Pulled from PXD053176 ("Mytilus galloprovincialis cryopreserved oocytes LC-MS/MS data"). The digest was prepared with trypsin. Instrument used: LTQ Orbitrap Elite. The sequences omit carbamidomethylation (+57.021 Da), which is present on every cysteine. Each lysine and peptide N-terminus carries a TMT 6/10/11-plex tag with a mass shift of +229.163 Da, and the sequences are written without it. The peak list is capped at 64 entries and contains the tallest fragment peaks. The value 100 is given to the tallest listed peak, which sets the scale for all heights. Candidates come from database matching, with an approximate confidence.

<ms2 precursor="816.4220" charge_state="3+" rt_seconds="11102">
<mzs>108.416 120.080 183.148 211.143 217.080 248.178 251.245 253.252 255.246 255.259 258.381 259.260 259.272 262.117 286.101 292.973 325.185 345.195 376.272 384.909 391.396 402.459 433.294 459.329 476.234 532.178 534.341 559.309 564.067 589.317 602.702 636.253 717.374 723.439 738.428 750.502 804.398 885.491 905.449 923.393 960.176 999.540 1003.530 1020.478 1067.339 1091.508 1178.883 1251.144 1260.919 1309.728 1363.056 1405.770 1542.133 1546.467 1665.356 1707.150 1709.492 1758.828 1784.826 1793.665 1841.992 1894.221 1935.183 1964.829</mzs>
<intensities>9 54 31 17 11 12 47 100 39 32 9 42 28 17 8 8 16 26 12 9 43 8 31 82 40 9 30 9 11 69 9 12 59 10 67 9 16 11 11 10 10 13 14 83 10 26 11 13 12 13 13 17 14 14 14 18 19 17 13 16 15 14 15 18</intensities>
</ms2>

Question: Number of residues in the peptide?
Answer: Number of residues: 18.

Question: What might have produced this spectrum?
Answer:
* DMLQSTDAFPLNFGFTGK (99%)

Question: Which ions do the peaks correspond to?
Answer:
Imm-F	120.080
internal PLN	325.185
b1	345.195
y1	376.272
y2	433.294
b2	476.234
y3	534.341
b3	589.317
b4	717.374
y5	738.428
b5	804.398
y6	885.491
b6	905.449
y7	999.540
b7	1020.478
b8	1091.508

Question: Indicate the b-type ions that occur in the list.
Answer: b1, b2, b3, b4, b5, b6, b7 and b8.